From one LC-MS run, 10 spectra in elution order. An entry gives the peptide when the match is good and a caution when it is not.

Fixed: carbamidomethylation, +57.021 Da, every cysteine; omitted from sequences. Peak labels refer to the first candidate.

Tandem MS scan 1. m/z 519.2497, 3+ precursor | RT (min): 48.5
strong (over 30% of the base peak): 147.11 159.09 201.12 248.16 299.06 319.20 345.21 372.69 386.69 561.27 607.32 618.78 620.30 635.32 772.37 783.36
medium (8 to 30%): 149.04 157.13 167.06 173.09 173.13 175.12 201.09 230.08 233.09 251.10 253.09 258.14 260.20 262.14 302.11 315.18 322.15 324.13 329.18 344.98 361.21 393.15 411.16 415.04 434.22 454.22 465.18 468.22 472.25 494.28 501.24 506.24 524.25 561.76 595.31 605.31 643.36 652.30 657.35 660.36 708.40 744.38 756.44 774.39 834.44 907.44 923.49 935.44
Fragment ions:
m/z 147.11: y1 +K
m/z 248.16: y2 +T
m/z 319.20: y3 +A
m/z 434.22: y4 +D
m/z 620.30: y5 +W
m/z 783.36: y6 +Y
m/z 472.25: b4
m/z 635.32: b5 +Y
m/z 772.37: b6 +H
m/z 386.69: b6^2+
m/z 935.44: b7 +Y
m/z 468.22: b7^2+
m/z 618.78: b9^2+ +WD
m/z 201.12: a2
m/z 607.32: a5
m/z 744.38: a6
m/z 907.44: a7
m/z 465.18: int. YWD
m/z 159.09: immonium W
Likeliest peptide: DIRSYHYWDATK selected as M+1
Confidence in the match: high
Matched intensity: 41%
Observed mass: 1554.727 Da (M+1 peak)
Residues whose order the peaks leave open: D1-S4

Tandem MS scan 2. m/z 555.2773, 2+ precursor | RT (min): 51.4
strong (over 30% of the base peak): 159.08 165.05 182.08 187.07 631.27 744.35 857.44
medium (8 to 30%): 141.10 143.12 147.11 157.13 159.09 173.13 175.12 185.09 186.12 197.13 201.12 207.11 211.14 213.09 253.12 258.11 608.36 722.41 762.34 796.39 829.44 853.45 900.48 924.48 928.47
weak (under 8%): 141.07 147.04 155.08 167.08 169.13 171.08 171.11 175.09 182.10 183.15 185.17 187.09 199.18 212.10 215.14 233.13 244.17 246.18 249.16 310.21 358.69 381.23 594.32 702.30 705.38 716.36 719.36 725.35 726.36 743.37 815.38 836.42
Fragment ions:
m/z 182.08: y1 +Y
m/z 253.12: y2 +A
m/z 594.32: y5 +DLI
m/z 631.27: b5
m/z 744.35: b6 +L
m/z 857.44: b7 +I
m/z 928.47: b8 +A
m/z 213.09: b2-18
m/z 716.36: a6
m/z 829.44: a7
m/z 900.48: a8
Likeliest peptide: TEREDLIAY
Confidence in the match: high
Matched intensity: 45%
Protein: Cytochrome c (CYCS, P00004)
Observed mass: 1108.540 Da
Cleavage: one end was not made by the enzyme
Residues whose order the peaks leave open: T1-E4

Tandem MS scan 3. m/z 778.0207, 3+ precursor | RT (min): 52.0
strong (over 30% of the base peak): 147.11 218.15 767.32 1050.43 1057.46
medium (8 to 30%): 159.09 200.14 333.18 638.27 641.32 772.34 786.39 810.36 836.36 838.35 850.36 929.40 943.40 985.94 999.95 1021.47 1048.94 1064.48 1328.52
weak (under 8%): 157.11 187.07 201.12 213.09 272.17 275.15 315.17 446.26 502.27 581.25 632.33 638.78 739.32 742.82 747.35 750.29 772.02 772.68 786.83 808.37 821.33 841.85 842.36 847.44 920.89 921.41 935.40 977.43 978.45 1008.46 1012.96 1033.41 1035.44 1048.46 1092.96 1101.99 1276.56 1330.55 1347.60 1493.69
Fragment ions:
m/z 147.11: y1 +K
m/z 218.15: y2 +A
m/z 333.18: y3 +D
m/z 446.26: y4 +L
m/z 632.33: y5 +W
m/z 847.44: y7 +SQ
m/z 502.27: y8^2+ +R
m/z 641.32: y10^2+ +YD
m/z 1493.69: y12 +PD
m/z 747.35: y12^2+
m/z 581.25: b4
m/z 638.27: b5 +G
m/z 767.32: b6 +E
m/z 838.35: b7 +A
m/z 935.40: b8 +P
m/z 1050.43: b9 +D
m/z 1328.52: b11 +YD
m/z 742.82: b12^2+ +R
m/z 850.36: b14^2+ +SQ
m/z 943.40: b15^2+ +W
m/z 999.95: b16^2+ +L
m/z 1057.46: b17^2+ +D
m/z 1092.96: b18^2+ +A
m/z 200.14: y2-18
m/z 201.12: y2-17
m/z 315.17: y3-18
m/z 750.29: b6-17
m/z 821.33: b7-17
m/z 1033.41: b9-17
m/z 841.85: b14-17^2+
m/z 1048.46: b17-18^2+
m/z 1048.94: b17-17^2+
m/z 739.32: a6
m/z 810.36: a7
m/z 772.02: prec-17^3+
m/z 187.07: int. GE
m/z 213.09: int. PD
m/z 159.09: immonium W
m/z 842.36: b14-17^2+ 13C
Likeliest peptide: RYTCGEAPDYDRSQWLDAK selected as M+1
Confidence in the match: high
Matched intensity: 78%
Observed mass: 2331.040 Da (M+1 peak)
Residues whose order the peaks leave open: R1-C4, Y10-D11, S13-Q14

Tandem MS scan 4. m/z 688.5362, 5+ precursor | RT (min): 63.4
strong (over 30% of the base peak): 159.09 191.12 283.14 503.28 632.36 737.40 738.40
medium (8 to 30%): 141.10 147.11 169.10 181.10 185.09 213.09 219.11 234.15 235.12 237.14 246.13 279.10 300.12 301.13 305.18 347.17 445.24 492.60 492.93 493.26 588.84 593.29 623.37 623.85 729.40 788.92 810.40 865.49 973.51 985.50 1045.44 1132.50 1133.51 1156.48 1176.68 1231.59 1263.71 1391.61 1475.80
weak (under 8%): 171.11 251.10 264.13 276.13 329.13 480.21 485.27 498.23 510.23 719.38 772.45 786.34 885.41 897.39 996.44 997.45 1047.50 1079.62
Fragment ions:
m/z 147.11: y1 +K
m/z 234.15: y2 +S
m/z 305.18: y3 +A
m/z 503.28: y5 +PT
m/z 737.40: y7 +PH
m/z 865.49: y8 +K
m/z 1079.62: y10 +TI
m/z 1176.68: y11 +P
m/z 588.84: y11^2+
m/z 1263.71: y12 +S
m/z 632.36: y12^2+
m/z 1475.80: y14 +PD
m/z 738.40: y14^2+
m/z 492.60: y14^3+
m/z 788.92: y15^2+ +T
m/z 219.11: b2 +AF
m/z 347.17: b3 +Q
m/z 510.23: b4 +Y
m/z 1132.50: b10
m/z 1231.59: b11 +V
m/z 1391.61: b12 +C
m/z 485.27: y5-18
m/z 719.38: y7-18
m/z 729.40: y14-18^2+
m/z 191.12: a2
m/z 141.10: int. PA-28
m/z 169.10: int. PA
m/z 185.09: int. SP
m/z 213.09: int. PD
m/z 235.12: int. PH
m/z 276.13: int. FQ
m/z 283.14: int. PAN
m/z 300.12: int. PDS
m/z 301.13: int. NW
m/z 329.13: int. CPA
m/z 159.09: immonium W
m/z 492.93: y14^3+ 13C
Likeliest peptide: AFQYVEAHGEVCPANWTPDSPTIKPHPTASK selected as M+3
Confidence in the match: high
Matched intensity: 77%
Observed mass: 3437.645 Da (M+3 peak)
Residues whose order the peaks leave open: A1-F2, V5-E10, P13-W16, P18-D19, T22-I23, P25-H26, P27-T28

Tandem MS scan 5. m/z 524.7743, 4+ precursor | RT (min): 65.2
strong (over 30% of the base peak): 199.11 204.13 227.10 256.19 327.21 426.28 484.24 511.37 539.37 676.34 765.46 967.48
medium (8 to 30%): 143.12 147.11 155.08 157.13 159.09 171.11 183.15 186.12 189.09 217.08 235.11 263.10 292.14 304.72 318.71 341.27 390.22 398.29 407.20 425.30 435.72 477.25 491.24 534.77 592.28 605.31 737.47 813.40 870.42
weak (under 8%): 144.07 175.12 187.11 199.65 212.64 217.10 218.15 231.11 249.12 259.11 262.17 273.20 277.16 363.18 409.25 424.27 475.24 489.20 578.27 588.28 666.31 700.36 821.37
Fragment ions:
m/z 147.11: y1 +K
m/z 204.13: y2 +G
m/z 390.22: y3 +W
m/z 477.25: y4 +S
m/z 605.31: y5 +Q
m/z 676.34: y6 +A
m/z 813.40: y7 +H
m/z 407.20: y7^2+
m/z 870.42: y8 +G
m/z 435.72: y8^2+
m/z 967.48: y9 +P
m/z 484.24: y9^2+
m/z 534.77: y10^2+ +T
m/z 592.28: y11^2+ +D
m/z 171.11: b2 +GI
m/z 327.21: b3 +R
m/z 426.28: b4 +V
m/z 539.37: b5 +I
m/z 318.71: b6^2+ +P
m/z 765.46: b7 +E
m/z 186.12: y2-18
m/z 187.11: y2-17
m/z 588.28: y5-17
m/z 475.24: y9-18^2+
m/z 409.25: b4-17
m/z 143.12: a2
m/z 398.29: a4
m/z 511.37: a5
m/z 737.47: a7
m/z 155.08: int. PG
m/z 189.09: int. DT-28
m/z 199.11: int. TP
m/z 217.08: int. DT
m/z 227.10: int. PE
m/z 235.11: int. FD-28
m/z 263.10: int. FD
m/z 292.14: int. PGH
m/z 363.18: int. PGHA
m/z 489.20: int. PEFD
m/z 491.24: int. PGHAQ
m/z 578.27: int. PGHAQS
m/z 159.09: immonium W
Likeliest peptide: GIRVIPEFDTPGHAQSWGK selected as M+1
Confidence in the match: high
Matched intensity: 82%
Protein: Beta-hexosaminidase (HEXB, F6VE62)
Observed mass: 2095.068 Da (M+1 peak)
Residues whose order the peaks leave open: G1-I2

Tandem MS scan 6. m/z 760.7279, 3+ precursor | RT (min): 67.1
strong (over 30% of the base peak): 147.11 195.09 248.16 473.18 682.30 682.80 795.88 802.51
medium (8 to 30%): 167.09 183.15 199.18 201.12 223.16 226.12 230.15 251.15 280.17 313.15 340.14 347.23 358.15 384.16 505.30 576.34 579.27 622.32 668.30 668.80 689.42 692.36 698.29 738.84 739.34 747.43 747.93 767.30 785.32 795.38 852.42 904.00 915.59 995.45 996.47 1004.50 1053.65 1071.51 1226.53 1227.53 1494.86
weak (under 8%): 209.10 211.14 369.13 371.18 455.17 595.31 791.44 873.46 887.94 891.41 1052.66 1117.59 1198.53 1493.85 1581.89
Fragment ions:
m/z 147.11: y1 +K
m/z 248.16: y2 +T
m/z 347.23: y3 +V
m/z 505.30: y5 +GT
m/z 576.34: y6 +A
m/z 689.42: y7 +L
m/z 802.51: y8 +I
m/z 915.59: y9 +I
m/z 1052.66: y10 +H
m/z 1493.85: y14
m/z 747.43: y14^2+
m/z 195.09: b2 +HG
m/z 358.15: b3 +Y
m/z 473.18: b4 +D
m/z 698.29: b6 +PQ
m/z 785.32: b7 +S
m/z 995.45: b9 +PL
m/z 1226.53: b11 +CA
m/z 682.30: b12^2+ +H
m/z 738.84: b13^2+ +I
m/z 795.38: b14^2+ +I
m/z 230.15: y2-18
m/z 340.14: b3-18
m/z 455.17: b4-18
m/z 767.30: b7-18
m/z 384.16: b7-18^2+
m/z 167.09: a2
m/z 1198.53: a11
m/z 183.15: int. PL-28
m/z 201.12: int. TV
m/z 209.10: int. AH
m/z 211.14: int. PL
m/z 223.16: int. HI-28
m/z 226.12: int. PQ
m/z 251.15: int. HI
m/z 313.15: int. PQS
m/z 369.13: int. CAH
m/z 371.18: int. PLC
m/z 579.27: int. PLCAH
m/z 692.36: int. PLCAHI
m/z 682.80: b12^2+ 13C
m/z 739.34: b13^2+ 13C
m/z 747.93: y14^2+ 13C
m/z 795.88: b14^2+ 13C
m/z 1227.53: b11 13C
m/z 1494.86: y14 13C
Likeliest peptide: HGYDPQSPLCAHIILAGTVTK selected as M+2
Confidence in the match: high
Matched intensity: 82%
Protein: Cellular repressor of E1A stimulateds 1 (CREG1, F6XUV6)
Observed mass: 2279.162 Da (M+2 peak)
Residues whose order the peaks leave open: H1-G2, P5-Q6, P8-L9, C10-A11, G17-T18

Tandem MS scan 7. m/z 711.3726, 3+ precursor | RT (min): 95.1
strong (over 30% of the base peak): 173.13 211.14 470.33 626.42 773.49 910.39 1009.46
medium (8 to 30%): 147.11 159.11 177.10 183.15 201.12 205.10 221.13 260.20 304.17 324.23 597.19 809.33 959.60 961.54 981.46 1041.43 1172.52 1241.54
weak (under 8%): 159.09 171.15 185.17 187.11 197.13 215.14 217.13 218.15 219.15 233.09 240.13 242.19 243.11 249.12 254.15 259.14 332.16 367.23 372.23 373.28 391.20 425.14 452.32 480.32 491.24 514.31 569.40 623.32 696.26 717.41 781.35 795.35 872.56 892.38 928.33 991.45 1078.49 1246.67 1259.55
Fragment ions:
m/z 147.11: y1 +K
m/z 260.20: y2 +I
m/z 373.28: y3 +L
m/z 470.33: y4 +P
m/z 569.40: y5 +V
m/z 626.42: y6 +G
m/z 773.49: y7 +F
m/z 872.56: y8 +V
m/z 959.60: y9 +S
m/z 201.12: b2 +TV
m/z 623.32: b6
m/z 910.39: b9 +GDD
m/z 1009.46: b10 +V
m/z 1172.52: b11 +Y
m/z 1259.55: b12 +S
m/z 242.19: y2-18
m/z 452.32: y4-18
m/z 892.38: b9-18
m/z 991.45: b10-18
m/z 1241.54: b12-18
m/z 173.13: a2
m/z 981.46: a10
m/z 159.11: int. SV-28
m/z 177.10: int. FG-28
m/z 183.15: int. PL-28
m/z 187.11: int. SV
m/z 197.13: int. VP
m/z 205.10: int. FG
m/z 211.14: int. PL
m/z 254.15: int. GVP
m/z 304.17: int. VFG
m/z 324.23: int. PLI
m/z 367.23: int. GVPL
m/z 391.20: int. SVFG
m/z 425.14: int. DHGD
Likeliest peptide: TVIGDHGDDVYSVFGVPLIK selected as M+1
Confidence in the match: high
Matched intensity: 80%
Protein: Carboxylic ester hydrolase (LOC106782960, A0A9L0RRU9)
Observed mass: 2131.096 Da (M+1 peak)
Residues whose order the peaks leave open: T1-V2, I3-H6, G7-D9

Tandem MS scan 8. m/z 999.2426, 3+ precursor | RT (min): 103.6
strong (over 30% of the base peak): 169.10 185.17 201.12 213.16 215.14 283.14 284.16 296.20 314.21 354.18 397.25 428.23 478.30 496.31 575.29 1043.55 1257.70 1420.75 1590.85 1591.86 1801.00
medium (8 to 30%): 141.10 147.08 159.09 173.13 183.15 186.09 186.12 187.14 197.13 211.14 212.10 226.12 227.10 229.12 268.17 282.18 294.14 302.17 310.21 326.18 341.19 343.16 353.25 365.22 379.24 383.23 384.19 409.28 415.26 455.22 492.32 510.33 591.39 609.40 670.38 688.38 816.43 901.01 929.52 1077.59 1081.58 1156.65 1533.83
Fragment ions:
m/z 341.19: y3 +HGK
m/z 428.23: y4 +S
m/z 575.29: y5 +F
m/z 688.38: y6 +I
m/z 816.43: y7 +Q
m/z 929.52: y8 +L
m/z 1043.55: y9 +N
m/z 1156.65: y10 +L
m/z 1257.70: y11 +T
m/z 1420.75: y12 +Y
m/z 1533.83: y13 +L
m/z 1590.85: y14 +G
m/z 1801.00: y16 +PI
m/z 901.01: y16^2+
m/z 1077.59: y20^2+
m/z 213.16: b2 +VL
m/z 314.21: b3 +T
m/z 186.12: y2-18
m/z 670.38: y6-18
m/z 296.20: b3-18
m/z 409.28: b4-18
m/z 496.31: b5-18
m/z 609.40: b6-18
m/z 185.17: a2
m/z 141.10: int. PA-28
m/z 169.10: int. PA
m/z 173.13: int. IS-28
m/z 183.15: int. PI-28
m/z 186.09: int. AN
m/z 187.14: int. LT-28
m/z 197.13: int. LT-18
m/z 201.12: int. IS
m/z 211.14: int. PI
m/z 215.14: int. LT
m/z 268.17: int. PIG
m/z 282.18: int. API
m/z 283.14: int. PAN
m/z 302.17: int. TIS
m/z 354.18: int. PANA
m/z 383.23: int. LTPA
m/z 384.19: int. TPAN
m/z 415.26: int. LTIS
m/z 1591.86: y14 13C
Likeliest peptide: VLTISILTPANAPIGLYTLNLQIFSHGK selected as M+1
Confidence in the match: high
Matched intensity: 76%
Protein: protein-glutamine gamma-glutamyltransferase (TGM3, F6YMM5)
Observed mass: 2994.706 Da (M+1 peak)
Residues whose order the peaks leave open: V1-L2, I4-T8, P9-A12, P13-I14, H26-K28

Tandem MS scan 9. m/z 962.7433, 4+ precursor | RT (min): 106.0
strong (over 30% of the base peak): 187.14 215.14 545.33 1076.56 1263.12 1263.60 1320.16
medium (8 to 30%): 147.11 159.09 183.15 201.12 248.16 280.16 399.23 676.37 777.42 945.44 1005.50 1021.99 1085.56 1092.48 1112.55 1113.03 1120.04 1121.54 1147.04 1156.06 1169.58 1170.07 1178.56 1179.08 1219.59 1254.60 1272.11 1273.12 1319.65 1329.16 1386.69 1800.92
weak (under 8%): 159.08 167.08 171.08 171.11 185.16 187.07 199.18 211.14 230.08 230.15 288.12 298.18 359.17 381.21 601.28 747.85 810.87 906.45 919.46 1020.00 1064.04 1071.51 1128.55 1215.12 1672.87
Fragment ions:
m/z 147.11: y1 +K
m/z 248.16: y2 +T
m/z 545.33: y5 +PSI
m/z 676.37: y6 +M
m/z 777.42: y7 +T
m/z 906.45: y8 +E
m/z 1076.56: y10 +LG
m/z 215.14: b2 +TL
m/z 601.28: b6
m/z 1800.92: b17
m/z 1128.55: b21^2+
m/z 1272.11: b24^2+ +VTS
m/z 230.15: y2-18
m/z 1120.04: b21-17^2+
m/z 1219.59: b23-18^2+
m/z 1263.12: b24-18^2+
m/z 1263.60: b24-17^2+
m/z 1319.65: b25-18^2+
m/z 1320.16: b25-17^2+
m/z 187.14: a2
m/z 159.08: int. AD-28
m/z 171.11: int. GL
m/z 187.07: int. AD
m/z 201.12: int. VT
m/z 280.16: int. PSI-18
m/z 288.12: int. GET
m/z 298.18: int. PSI
m/z 399.23: int. PSIT
Likeliest peptide: TLADAEGDVFRGLQVVEHACSVTSLILGETMPSITK selected as M+3
Confidence in the match: medium
Lower-ranked matches: TLADAEGDVFRGLQ[+0.9840]VVEHACSVTSLILGETMPSITK selected as M+2, very low
Either deamidation, or the instrument picked a heavier isotope.
Protein: Methylmalonate-semialdehyde/malonate-semialdehyde dehydrogenase [acylating], mitochondrial (ALDH6A1, A0A3Q2KSA1)
Observed mass: 3846.944 Da (M+3 peak)

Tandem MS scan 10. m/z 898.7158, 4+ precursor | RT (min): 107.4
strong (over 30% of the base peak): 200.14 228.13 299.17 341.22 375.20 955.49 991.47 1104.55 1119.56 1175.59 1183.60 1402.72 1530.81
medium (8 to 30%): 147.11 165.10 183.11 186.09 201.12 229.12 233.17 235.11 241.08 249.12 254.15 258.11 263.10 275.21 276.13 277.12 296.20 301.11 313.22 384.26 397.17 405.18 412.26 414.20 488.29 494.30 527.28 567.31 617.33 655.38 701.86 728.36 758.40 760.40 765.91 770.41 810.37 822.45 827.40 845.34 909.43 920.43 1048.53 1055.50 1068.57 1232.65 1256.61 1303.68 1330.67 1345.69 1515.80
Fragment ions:
m/z 147.11: y1 +K
m/z 494.30: y4 +SFL
m/z 760.40: y6 +HE
m/z 920.43: y7 +C
m/z 991.47: y8 +A
m/z 1104.55: y9 +I
m/z 1175.59: y10 +A
m/z 1345.69: y12 +GL
m/z 1402.72: y13 +G
m/z 701.86: y13^2+
m/z 1515.80: y14 +I
m/z 758.40: y14^2+
m/z 655.38: b6
m/z 770.41: b7 +D
m/z 955.49: b9 +GQ
m/z 1068.57: b10 +L
m/z 1183.60: b11 +D
m/z 1330.67: b12 +F
m/z 567.31: b5-17
m/z 228.13: int. IGG
m/z 299.17: int. LNA
m/z 301.11: int. NAD
m/z 341.22: int. LNL
m/z 375.20: int. FLN
m/z 405.18: int. FQE
m/z 414.20: int. DLNA
m/z 488.29: int. FLNL
Likeliest peptide: KLDLNADGQLDFQEFLNLIGGLAIACHESFLK selected as M+2
Confidence in the match: high
Matched intensity: 55%
Protein: Protein S100 (S100A11, F7BND9)
Observed mass: 3590.834 Da (M+2 peak)
Residues whose order the peaks leave open: K1-A6, G8-Q9, Q13-L18, G21-L22, H27-E28, S29-L31

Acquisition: The sample was taken from Equus caballus. Enzymatic digestion was performed using trypsin. Ions fragmented via HCD.